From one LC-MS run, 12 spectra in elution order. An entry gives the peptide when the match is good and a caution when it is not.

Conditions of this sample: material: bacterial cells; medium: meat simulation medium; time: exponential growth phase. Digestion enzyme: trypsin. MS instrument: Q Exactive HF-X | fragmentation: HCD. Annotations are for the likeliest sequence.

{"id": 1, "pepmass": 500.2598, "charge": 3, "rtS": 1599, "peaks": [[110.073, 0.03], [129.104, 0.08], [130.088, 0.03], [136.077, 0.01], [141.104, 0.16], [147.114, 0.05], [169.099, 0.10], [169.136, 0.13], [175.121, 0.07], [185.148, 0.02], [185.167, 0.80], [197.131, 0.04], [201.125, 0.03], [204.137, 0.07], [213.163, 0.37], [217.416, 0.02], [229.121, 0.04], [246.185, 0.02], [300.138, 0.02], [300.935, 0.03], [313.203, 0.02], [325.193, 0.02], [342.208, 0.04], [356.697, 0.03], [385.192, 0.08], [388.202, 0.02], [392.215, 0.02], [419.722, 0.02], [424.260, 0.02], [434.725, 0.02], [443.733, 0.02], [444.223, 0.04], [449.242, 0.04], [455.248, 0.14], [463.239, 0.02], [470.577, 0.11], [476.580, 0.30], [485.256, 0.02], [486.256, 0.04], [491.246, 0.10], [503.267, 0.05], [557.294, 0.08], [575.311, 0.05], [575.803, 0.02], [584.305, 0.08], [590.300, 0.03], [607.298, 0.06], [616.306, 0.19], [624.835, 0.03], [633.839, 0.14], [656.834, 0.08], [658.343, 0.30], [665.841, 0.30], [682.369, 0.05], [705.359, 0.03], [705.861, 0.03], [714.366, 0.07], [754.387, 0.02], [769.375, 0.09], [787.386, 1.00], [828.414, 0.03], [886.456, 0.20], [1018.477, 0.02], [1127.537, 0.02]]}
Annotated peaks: {"147.114": "y1 +K", "204.137": "y2 +G", "503.267": "y4 +PW[Oxidation]", "590.300": "y5 +S", "1018.477": "y9", "616.306": "y11^2 +GR", "665.841": "y12^2 +V", "714.366": "y13^2 +P", "476.580": "y13^3", "169.099": "b2 +AP", "325.193": "b4 +VG", "129.104": "y1-H2O", "130.088": "y1-NH3", "388.202": "y3-H2O", "485.256": "y4-H2O", "584.305": "y11-CH4SO^2", "607.298": "y11-H2O^2", "633.839": "y12-CH4SO^2", "656.834": "y12-H2O^2", "682.369": "y13-CH4SO^2", "705.359": "y13-H2O^2", "705.861": "y13-NH3^2", "141.104": "a2", "313.203": "int(VGR)"}
Best candidate: APVGRPSPM[Oxidation]SPW[Oxidation]GK [70%]

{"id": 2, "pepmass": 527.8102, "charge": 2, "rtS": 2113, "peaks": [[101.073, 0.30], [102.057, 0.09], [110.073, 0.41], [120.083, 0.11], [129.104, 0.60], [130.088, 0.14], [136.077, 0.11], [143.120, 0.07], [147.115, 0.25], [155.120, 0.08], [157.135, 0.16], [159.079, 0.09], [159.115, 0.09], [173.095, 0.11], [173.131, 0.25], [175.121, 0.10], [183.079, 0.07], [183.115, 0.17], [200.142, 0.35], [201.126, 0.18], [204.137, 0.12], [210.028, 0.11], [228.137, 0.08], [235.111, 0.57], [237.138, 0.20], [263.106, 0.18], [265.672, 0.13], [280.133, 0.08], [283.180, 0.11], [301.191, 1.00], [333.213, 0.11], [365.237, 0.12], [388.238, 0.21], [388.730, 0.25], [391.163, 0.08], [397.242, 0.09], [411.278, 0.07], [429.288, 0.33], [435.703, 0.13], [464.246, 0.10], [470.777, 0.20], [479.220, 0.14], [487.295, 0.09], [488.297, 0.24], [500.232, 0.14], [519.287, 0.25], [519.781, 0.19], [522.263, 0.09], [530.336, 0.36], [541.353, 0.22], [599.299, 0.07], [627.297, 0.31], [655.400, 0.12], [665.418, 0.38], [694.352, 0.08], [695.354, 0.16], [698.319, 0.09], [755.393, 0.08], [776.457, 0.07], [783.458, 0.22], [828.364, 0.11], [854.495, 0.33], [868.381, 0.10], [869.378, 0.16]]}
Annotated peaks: {"175.121": "y1 +R", "541.353": "y5", "655.400": "y6 +N", "783.458": "y8 +GA", "854.495": "y9 +A", "201.126": "b2 +VT", "183.115": "b2-H2O", "173.131": "a2"}
Best candidate: VTAGANPVGIR [80%]

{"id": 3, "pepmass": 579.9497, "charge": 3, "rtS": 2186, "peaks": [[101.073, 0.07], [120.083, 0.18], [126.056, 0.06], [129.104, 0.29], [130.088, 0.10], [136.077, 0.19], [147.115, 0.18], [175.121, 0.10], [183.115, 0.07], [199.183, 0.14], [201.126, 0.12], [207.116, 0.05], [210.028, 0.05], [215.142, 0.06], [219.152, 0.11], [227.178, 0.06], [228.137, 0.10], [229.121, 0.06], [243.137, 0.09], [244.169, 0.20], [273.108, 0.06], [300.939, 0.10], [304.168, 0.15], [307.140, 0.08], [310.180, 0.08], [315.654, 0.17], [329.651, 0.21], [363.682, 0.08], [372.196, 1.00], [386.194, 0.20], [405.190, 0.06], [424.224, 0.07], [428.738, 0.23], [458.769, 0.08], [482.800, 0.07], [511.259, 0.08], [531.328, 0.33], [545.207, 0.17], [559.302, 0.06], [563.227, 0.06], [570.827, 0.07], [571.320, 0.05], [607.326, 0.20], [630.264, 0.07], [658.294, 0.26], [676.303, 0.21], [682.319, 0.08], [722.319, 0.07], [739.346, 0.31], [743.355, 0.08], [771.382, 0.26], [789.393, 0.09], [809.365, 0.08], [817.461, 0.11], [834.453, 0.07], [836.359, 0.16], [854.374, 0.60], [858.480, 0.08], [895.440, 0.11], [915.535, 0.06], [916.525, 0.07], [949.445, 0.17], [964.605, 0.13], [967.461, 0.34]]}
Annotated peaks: {"147.115": "y1 +K", "310.180": "y2 +Y", "424.224": "y3 +N", "511.259": "y4 +S", "682.319": "y6 +GN", "739.346": "y7 +G", "854.374": "y8 +D", "967.461": "y9 +I", "545.207": "b5", "273.108": "b5^2", "658.294": "b6 +I", "329.651": "b6^2", "771.382": "b7 +I", "386.194": "b7^2", "129.104": "y1-H2O", "130.088": "y1-NH3", "722.319": "y7-NH3", "836.359": "y8-H2O", "949.445": "y9-H2O", "136.077": "imm. Y"}
Best candidate: M[Oxidation]D[Dehydrated]KGDIIIDGGNSNYK [45%] or M[Oxidation]DKGD[Dehydrated]IIIDGGNSNYK [45%]

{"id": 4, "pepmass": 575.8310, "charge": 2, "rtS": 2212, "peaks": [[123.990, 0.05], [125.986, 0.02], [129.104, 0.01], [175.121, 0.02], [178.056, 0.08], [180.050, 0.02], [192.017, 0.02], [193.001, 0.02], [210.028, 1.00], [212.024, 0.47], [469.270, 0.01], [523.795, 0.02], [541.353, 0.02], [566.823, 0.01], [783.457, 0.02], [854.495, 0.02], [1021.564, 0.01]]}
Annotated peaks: {"175.121": "y1 +R", "541.353": "y5", "783.457": "y8 +GAN", "854.495": "y9 +A", "469.270": "y10^2 +T[Dehydrated]", "566.823": "precursor-H2O^2"}
Best candidate: NVT[Dehydrated]AGANPVGIR [40%]

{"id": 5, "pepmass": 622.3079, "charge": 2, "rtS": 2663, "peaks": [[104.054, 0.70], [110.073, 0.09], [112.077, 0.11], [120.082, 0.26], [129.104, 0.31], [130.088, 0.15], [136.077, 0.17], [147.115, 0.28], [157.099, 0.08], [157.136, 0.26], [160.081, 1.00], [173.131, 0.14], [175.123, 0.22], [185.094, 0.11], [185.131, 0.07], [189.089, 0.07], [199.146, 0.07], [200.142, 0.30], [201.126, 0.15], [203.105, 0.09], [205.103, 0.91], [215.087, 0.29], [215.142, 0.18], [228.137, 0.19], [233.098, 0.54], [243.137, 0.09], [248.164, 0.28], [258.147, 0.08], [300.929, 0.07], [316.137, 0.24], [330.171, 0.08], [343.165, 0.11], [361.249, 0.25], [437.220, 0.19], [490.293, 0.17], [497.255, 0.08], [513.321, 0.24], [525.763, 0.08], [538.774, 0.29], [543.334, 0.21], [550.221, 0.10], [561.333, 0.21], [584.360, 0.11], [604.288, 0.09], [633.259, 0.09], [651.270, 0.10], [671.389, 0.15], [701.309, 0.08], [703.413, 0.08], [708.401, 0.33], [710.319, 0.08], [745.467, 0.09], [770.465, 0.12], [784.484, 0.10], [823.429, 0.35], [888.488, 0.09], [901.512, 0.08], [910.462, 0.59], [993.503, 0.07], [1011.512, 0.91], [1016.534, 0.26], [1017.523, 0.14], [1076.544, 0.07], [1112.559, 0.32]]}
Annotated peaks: {"147.115": "y1 +K", "248.164": "y2 +T", "361.249": "y3 +I", "490.293": "y4 +E", "561.333": "y5 +A", "708.401": "y6 +F", "823.429": "y7 +D", "910.462": "y8 +S", "1011.512": "y9 +T", "1112.559": "y10 +T", "233.098": "b2 +MT", "129.104": "y1-H2O", "130.088": "y1-NH3", "993.503": "y9-H2O", "497.255": "y9-H2O^2", "215.087": "b2-H2O", "316.137": "b3-H2O", "205.103": "a2", "185.094": "int(TT-H2O)", "189.089": "int(TS)", "203.105": "int(TT)", "215.142": "int(IT)", "243.137": "int(EI)", "104.054": "imm. M", "120.082": "imm. F"}
Best candidate: MTTSDFAEITK [99%]

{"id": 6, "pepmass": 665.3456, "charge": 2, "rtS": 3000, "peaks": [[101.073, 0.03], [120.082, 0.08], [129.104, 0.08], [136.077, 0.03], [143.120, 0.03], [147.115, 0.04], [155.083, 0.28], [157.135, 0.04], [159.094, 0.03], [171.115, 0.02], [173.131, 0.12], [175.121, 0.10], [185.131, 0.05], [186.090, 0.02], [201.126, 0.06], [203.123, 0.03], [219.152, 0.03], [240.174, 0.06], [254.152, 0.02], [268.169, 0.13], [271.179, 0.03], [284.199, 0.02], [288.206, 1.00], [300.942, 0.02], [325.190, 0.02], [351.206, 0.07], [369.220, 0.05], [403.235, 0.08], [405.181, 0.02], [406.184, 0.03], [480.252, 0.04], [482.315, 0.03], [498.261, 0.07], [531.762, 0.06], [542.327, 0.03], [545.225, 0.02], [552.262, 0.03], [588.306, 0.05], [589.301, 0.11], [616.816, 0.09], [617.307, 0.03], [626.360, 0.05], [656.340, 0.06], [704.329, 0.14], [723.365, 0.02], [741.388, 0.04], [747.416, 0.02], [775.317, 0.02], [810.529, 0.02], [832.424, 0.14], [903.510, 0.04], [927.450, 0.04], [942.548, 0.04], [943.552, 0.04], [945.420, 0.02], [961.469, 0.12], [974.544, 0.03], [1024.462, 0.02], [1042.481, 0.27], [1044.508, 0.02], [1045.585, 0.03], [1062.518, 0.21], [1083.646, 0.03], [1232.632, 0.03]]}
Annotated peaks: {"175.121": "y1 +R", "288.206": "y2 +I", "403.235": "y3 +D", "589.301": "y5 +AD", "704.329": "y6 +D", "832.424": "y7 +K", "961.469": "y8 +E", "1062.518": "y9 +T", "531.762": "y9^2", "588.306": "y10^2 +I", "1232.632": "y11 +G", "616.816": "y11^2", "155.083": "b2 +PG", "268.169": "b3 +I", "369.220": "b4 +T", "498.261": "b5 +E", "626.360": "b6 +K", "741.388": "b7 +D", "927.450": "b9 +AD", "1042.481": "b10 +D", "271.179": "y2-NH3", "1044.508": "y9-H2O", "351.206": "b4-H2O", "480.252": "b5-H2O", "1024.462": "b10-H2O", "240.174": "a3", "656.340": "precursor-H2O^2", "143.120": "int(GI-CO)", "171.115": "int(GI)"}
Best candidate: PGITEKDADDIR [99%]

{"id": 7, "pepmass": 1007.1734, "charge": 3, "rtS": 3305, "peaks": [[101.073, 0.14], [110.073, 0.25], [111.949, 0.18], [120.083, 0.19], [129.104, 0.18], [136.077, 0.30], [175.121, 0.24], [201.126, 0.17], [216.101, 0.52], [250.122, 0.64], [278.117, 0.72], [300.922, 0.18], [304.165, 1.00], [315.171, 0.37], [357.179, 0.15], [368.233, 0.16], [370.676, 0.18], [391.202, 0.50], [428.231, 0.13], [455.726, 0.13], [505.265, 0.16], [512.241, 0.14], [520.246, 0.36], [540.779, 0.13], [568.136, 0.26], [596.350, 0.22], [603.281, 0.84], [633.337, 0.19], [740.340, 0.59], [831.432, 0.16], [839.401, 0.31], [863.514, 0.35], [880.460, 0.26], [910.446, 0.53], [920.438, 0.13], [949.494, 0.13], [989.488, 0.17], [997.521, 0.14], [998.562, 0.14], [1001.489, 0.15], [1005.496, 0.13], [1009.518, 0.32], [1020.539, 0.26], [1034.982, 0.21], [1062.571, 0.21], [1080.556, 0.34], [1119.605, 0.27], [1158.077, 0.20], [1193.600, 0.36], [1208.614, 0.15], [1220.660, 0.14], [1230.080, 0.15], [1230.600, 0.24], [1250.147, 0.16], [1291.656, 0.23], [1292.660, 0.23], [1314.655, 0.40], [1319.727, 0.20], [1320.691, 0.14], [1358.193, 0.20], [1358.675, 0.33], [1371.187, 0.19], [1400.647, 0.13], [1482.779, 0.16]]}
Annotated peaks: {"175.121": "y1 +R", "304.165": "y2 +E", "603.281": "y5 +PSD", "740.340": "y6 +H", "370.676": "y6^2", "910.446": "y8 +AV", "455.726": "y8^2", "1009.518": "y9 +V", "505.265": "y9^2", "1080.556": "y10 +A", "540.779": "y10^2", "1158.077": "y21^2", "1193.600": "y22^2 +A", "1314.655": "y24^2 +EI", "1371.187": "y25^2 +I", "278.117": "b2 +NY", "391.202": "b3 +I", "520.246": "b4 +E", "633.337": "b5 +I", "1062.571": "b9", "920.438": "b16^2", "1005.496": "b18^2 +VA", "1208.614": "b22^2", "1291.656": "b24-H2O^2", "250.122": "a2", "110.073": "imm. H", "120.083": "imm. F", "136.077": "imm. Y"}
Best candidate: NYIEIATTRPETMFGDVAVAVHPSDER at M+1 [99%]

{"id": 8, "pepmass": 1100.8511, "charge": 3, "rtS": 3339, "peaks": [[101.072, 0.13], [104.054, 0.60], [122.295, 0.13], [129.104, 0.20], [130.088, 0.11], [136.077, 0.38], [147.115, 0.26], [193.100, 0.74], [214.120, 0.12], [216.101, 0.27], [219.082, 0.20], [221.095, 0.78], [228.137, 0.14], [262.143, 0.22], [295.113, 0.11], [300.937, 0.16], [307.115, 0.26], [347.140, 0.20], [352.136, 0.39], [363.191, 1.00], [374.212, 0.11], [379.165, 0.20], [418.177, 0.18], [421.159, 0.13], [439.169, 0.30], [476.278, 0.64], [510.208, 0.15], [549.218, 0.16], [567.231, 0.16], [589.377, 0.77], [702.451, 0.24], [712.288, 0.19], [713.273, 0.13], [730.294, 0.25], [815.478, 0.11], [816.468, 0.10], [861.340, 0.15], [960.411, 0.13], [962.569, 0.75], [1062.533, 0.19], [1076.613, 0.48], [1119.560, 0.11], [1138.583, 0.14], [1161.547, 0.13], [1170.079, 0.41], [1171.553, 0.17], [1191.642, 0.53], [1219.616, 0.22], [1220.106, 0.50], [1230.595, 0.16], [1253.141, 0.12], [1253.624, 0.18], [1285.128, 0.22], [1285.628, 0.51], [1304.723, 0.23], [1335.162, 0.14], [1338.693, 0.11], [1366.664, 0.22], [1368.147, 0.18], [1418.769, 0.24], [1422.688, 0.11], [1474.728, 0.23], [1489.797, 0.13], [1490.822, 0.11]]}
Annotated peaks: {"147.115": "y1 +K", "262.143": "y2 +D", "363.191": "y3 +T", "476.278": "y4 +I", "702.451": "y6 +IL", "962.569": "y8 +PY", "1076.613": "y9 +N", "1191.642": "y10 +D", "1304.723": "y11 +L", "1418.769": "y12 +N", "1489.797": "y13 +A", "1119.560": "y19^2", "1170.079": "y20^2 +T", "1219.616": "y21^2 +V", "1285.128": "y22^2 +M", "1366.664": "y23^2 +Y", "221.095": "b2 +GY", "352.136": "b3 +M", "439.169": "b4 +S", "567.231": "b5 +Q", "730.294": "b6 +Y", "861.340": "b7 +M", "960.411": "b8 +V", "129.104": "y1-H2O", "130.088": "y1-NH3", "1161.547": "y20-NH3^2", "421.159": "b4-H2O", "549.218": "b5-H2O", "712.288": "b6-H2O", "713.273": "b6-NH3", "193.100": "a2", "216.101": "int(SQ)", "219.082": "int(MS)", "228.137": "int(NL)", "295.113": "int(YM)", "347.140": "int(MSQ)", "374.212": "int(PYI)", "379.165": "int(SQY)", "510.208": "int(YMSQ)", "101.072": "imm. Q", "104.054": "imm. M", "136.077": "imm. Y", "1285.628": "y22^2 13C"}
Best candidate: GYMSQYMVTDNDKM[Oxidation]EANLDNPYILITDK at M+2 [99%]

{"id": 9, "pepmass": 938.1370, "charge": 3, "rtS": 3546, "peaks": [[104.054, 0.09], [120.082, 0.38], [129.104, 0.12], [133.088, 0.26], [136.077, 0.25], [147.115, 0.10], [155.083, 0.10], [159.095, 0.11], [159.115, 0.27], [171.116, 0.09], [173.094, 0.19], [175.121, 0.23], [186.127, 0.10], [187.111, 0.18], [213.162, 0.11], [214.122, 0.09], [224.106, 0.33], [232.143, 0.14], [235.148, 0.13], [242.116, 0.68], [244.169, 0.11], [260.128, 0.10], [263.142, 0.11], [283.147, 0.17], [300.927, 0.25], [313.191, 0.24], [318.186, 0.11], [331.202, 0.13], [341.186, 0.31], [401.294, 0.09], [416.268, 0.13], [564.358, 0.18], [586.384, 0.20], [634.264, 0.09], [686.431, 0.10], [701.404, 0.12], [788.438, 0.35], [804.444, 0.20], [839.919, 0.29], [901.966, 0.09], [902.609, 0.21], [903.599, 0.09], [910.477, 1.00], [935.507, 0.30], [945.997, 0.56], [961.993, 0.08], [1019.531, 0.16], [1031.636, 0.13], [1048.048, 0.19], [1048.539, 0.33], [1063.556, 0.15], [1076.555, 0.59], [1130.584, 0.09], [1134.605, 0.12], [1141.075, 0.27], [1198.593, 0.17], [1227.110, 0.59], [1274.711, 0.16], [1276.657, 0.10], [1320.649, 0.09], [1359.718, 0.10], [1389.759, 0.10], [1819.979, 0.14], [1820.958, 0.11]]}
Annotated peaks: {"175.121": "y1 +R", "401.294": "y3 +LI", "564.358": "y4 +Y", "1031.636": "y8", "1389.759": "y11 +DNE", "804.444": "y13^2 +FA", "910.477": "y15^2 +PD", "945.997": "y16^2 +A", "1019.531": "y17^2 +F", "1048.048": "y18^2 +G", "1076.555": "y19^2 +G", "1141.075": "y20^2 +E", "1198.593": "y21^2 +D", "1227.110": "y22^2 +G", "173.094": "b2 +AT", "260.128": "b3 +S", "901.966": "y15-NH3^2", "155.083": "b2-H2O", "242.116": "b3-H2O", "341.186": "b4-H2O", "159.115": "int(SV-CO)", "187.111": "int(SV)", "120.082": "imm. F", "136.077": "imm. Y"}
Best candidate: ATSVGDEGGFAPDFADNEEPLKYLIR at M+1 [99%]

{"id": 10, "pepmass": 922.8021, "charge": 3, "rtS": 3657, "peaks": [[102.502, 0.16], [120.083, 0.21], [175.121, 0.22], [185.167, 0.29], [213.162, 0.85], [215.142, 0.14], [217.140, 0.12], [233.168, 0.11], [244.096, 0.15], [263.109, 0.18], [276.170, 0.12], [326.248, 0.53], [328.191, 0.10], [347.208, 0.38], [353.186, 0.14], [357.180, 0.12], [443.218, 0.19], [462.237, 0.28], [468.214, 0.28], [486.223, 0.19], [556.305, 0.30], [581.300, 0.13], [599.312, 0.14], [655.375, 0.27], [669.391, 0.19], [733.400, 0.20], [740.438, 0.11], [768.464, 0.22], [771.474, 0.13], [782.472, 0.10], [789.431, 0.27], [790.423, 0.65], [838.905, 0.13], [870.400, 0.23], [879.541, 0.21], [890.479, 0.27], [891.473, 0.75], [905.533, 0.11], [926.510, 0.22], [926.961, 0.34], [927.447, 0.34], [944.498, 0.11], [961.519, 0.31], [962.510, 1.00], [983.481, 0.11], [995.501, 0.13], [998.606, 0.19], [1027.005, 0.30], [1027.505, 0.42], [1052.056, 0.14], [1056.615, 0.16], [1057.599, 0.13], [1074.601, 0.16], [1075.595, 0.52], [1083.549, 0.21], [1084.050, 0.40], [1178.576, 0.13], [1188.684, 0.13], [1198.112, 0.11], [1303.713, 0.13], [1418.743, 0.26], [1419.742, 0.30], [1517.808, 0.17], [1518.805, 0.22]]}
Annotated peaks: {"175.121": "y1 +R", "1178.576": "y10", "870.400": "y15^2", "983.481": "y17^2 +IL", "1027.005": "y18^2 +S", "1083.549": "y19^2 +I", "486.223": "b4", "599.312": "b5 +I", "353.186": "b3-H2O", "468.214": "b4-H2O", "581.300": "b5-H2O", "215.142": "a2", "1027.505": "y18^2 13C", "1084.050": "y19^2 13C"}
Best candidate: ELQDIISILGM[Oxidation]DELSDEEKTTVNR at M+2 [90%]

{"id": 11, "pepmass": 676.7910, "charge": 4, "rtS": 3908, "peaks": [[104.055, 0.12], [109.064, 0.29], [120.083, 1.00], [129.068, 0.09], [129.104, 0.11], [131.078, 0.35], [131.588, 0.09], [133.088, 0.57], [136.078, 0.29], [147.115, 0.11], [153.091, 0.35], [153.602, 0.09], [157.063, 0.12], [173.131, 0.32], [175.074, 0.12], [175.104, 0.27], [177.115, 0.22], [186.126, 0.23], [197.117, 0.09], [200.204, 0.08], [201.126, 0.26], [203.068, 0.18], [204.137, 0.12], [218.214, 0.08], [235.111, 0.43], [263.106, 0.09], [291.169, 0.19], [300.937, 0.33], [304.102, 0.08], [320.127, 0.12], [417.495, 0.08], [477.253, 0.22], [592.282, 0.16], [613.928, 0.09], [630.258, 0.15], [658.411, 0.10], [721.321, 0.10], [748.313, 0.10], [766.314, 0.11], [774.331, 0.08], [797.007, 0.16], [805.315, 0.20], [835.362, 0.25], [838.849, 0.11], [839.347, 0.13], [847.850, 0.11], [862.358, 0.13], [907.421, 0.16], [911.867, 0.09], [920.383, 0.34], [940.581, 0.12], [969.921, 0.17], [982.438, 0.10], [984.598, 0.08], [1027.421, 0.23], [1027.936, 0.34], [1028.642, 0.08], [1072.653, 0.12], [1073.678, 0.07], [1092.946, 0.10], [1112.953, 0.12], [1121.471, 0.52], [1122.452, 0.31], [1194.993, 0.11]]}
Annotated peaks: {"147.115": "y1 +K", "204.137": "y2 +G", "291.169": "y3 +S", "477.253": "y4 +W", "592.282": "y5 +D", "721.321": "y6 +E", "835.362": "y7 +N", "982.438": "y8 +F", "774.331": "y13^2", "838.849": "y14^2 +E", "920.383": "y15^2 +Y", "969.921": "y16^2 +V", "1027.421": "y17^2 +D", "1092.946": "y18^2 +M", "1121.471": "y19^2 +G", "1194.993": "y20^2 +F", "201.126": "b2 +IS", "766.314": "b7", "129.104": "y1-H2O", "186.126": "y2-H2O", "911.867": "y15-NH3^2", "1112.953": "y19-NH3^2", "748.313": "b7-H2O", "173.131": "a2", "175.074": "int(SD-CO)", "203.068": "int(SD)", "235.111": "int(DF-CO)", "263.106": "int(DF)", "304.102": "int(GMD)", "320.127": "int(DFG)", "104.055": "imm. M", "120.083": "imm. F", "136.078": "imm. Y", "839.347": "y14^2 13C"}
Best candidate: ISDFGMDVYEEEVGLFNEDWSGK and a calcium ion in place of two protons (+37.947 Da), position not fixed by the fragments [90%]

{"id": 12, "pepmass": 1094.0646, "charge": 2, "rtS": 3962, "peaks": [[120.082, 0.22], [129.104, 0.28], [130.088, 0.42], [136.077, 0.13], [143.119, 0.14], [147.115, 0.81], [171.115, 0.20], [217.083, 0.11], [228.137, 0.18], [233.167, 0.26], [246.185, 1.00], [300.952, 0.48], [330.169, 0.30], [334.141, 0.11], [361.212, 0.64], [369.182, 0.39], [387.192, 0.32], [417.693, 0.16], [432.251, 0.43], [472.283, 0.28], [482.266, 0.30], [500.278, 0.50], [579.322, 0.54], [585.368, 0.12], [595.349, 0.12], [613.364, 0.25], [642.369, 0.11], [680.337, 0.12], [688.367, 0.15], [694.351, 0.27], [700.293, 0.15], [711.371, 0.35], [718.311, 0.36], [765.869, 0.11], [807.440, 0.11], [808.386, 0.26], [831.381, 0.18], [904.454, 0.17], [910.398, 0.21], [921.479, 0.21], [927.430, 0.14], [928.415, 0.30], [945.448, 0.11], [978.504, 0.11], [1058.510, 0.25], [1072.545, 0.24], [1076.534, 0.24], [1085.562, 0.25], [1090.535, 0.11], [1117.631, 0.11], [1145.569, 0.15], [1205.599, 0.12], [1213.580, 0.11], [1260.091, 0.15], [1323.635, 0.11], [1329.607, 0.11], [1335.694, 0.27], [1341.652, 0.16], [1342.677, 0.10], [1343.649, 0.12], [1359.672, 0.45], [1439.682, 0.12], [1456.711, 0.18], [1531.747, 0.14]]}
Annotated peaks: -
Best candidate: no reliable match